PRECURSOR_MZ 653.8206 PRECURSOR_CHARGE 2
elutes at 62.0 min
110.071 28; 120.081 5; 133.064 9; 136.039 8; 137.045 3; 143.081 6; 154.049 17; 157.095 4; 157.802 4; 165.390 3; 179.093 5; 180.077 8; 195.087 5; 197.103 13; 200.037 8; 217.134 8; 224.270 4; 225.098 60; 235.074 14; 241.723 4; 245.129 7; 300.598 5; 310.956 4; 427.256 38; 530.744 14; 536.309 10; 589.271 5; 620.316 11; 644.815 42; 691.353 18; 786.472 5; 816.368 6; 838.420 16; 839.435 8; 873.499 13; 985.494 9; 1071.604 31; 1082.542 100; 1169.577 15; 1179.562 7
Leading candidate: HSPFFAGYRPQ (confidence 99%)
Mods: none | Calculated monoisotopic mass: 1305.6255 Da | Matched intensity: 57% | Bond coverage: 6 of 10 | Precursor neutral mass: 1305.627 Da | Order taken from the database: G7-Q11
Fragment ions:
* 620.32 = y5
* 691.35 = y6
* 838.42 = y7
* 985.49 = y8
* 1082.54 = y9
* 1169.58 = y10
* 225.10 = b2
* 197.10 = a2
* 644.82 = parent-H2O^2+
* 217.13 = internal-PF-CO
* 245.13 = internal-PF
* 110.07 = imm H
* 120.08 = imm F

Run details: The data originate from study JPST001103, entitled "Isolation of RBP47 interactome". The sample is from Arabidopsis thaliana. Conditions of this sample: material: leaf; extract: anti-GFP immunoprecipitate, on-bead tryptic digest. The proteins had been digested by trypsin. Spectrometer: LTQ Orbitrap.